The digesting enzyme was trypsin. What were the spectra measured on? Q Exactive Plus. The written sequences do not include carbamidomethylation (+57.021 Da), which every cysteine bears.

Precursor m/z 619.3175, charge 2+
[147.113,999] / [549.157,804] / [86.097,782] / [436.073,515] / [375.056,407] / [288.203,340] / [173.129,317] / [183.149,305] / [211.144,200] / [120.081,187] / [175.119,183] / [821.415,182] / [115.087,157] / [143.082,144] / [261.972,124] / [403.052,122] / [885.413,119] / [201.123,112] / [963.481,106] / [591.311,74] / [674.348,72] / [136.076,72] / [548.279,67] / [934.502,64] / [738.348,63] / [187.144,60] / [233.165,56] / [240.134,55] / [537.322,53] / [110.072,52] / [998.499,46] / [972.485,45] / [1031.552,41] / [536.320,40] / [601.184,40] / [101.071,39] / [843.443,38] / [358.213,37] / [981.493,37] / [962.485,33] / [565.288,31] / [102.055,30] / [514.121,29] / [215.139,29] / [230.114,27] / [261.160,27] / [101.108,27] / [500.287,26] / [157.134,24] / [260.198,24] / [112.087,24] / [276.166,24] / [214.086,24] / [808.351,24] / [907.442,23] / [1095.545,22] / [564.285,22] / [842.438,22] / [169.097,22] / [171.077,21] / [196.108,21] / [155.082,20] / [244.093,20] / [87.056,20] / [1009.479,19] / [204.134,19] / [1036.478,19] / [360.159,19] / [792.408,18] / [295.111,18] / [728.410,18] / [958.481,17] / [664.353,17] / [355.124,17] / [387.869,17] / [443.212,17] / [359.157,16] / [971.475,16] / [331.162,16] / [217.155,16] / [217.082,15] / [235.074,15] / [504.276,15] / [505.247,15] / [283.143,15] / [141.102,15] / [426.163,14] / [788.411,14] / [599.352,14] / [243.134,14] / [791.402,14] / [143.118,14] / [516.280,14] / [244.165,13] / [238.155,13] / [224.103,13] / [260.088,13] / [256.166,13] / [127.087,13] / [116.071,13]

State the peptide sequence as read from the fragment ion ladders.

Precursor neutral mass is 1236.620 Da (m/z 619.3175, charge state 2+).

y ladder, starting at 19.018 for water plus a proton, read from the C-terminus:
y1 175.119: +156.101 = R
y2 288.203: +113.084 = L/I
y4 504.276: +216.073 = possibly D + T, or E + S
y5 591.311: +87.035 = S
y6 738.348: +147.037 = M(+15.99)
y7 885.413: +147.065 = F
y8 998.499: +113.086 = L/I
y9 1095.545: +97.046 = P
Subtract the last y ion from the whole peptide (MH+): 142.08 = a mass that would fit A + A

From a start of one proton (1.007), the b ions read from the N-terminal end:
b2 143.082: +142.075 = a mass that would fit A + A
b3 240.134: +97.052 = P
b5 500.287: +260.153 = possibly F + L/I

Partial sequence: [142.075]PLFM[+15.9949]S[216.073]LR. L stands for leucine or isoleucine, which have the same mass.

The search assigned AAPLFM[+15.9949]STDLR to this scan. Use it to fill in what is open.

- AA: calculated 142.074, observed 142.075
- TD: calculated 216.075, observed 216.073
The whole peptide comes to 1236.617 Da, against 1236.620 measured.

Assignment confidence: confident, 99%
Marked peaks:
ion	m/z
y1	175.119
y2	288.203
y4	504.276
y5	591.311
y6	738.348
y7	885.413
y7^2+	443.212
y8	998.499
y9	1095.545
y9^2+	548.279
b2	143.082
b3	240.134
b5	500.287
y6-CH4SO	674.348
y7-CH4SO	821.415
y8-CH4SO	934.502
y9-CH4SO	1031.552
y9-CH4SO^2+	516.280
a2	115.087
internal PLF	358.213
internal PLFM[+15.9949]	505.247
Imm-L/I	86.097
Imm-R-NH3	112.087
Imm-F	120.081